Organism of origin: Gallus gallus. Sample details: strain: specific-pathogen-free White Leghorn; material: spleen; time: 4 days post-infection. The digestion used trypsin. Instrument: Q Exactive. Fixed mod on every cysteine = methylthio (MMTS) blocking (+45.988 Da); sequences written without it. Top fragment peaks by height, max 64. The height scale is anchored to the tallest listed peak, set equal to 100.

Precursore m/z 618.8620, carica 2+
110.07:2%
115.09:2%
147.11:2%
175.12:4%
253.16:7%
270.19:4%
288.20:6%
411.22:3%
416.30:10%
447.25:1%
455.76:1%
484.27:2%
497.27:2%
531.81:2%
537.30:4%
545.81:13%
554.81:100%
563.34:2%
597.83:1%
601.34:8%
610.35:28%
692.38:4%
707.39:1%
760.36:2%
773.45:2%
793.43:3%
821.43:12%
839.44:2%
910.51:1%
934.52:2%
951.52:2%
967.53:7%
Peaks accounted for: 147.11 y1 +K | 416.30 y3 +LR | 773.45 y6 +VEE | 910.51 y7 +H | 455.76 y7²⁺ | 967.53 y8 +G | 484.27 y8²⁺ | 563.34 b5 | 692.38 b6 +E | 821.43 b7 +E | 411.22 b7²⁺ | 934.52 b8 +L | 545.81 b9²⁺ +R | 253.16 b2-NH3 | 447.25 b4-NH3 | 537.30 b9-NH3²⁺ | 793.43 a7 | 610.35 prec-NH3²⁺ | 110.07 Imm-H
Putative IDs:
1) LRGHVEELRK (0.99)
Molecular formula: C53H93N19O15
Theoretical neutral mass: 1235.7099 Da
Precursor mass error: -0.3 ppm
Intensity explained: 44%
Cleavages seen: 8 of 9
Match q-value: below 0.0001
Protein match: Apolipoprotein A-I (APOA1, P08250)
Protein's organism: Gallus gallus
Precursor neutral mass: 1235.709 Da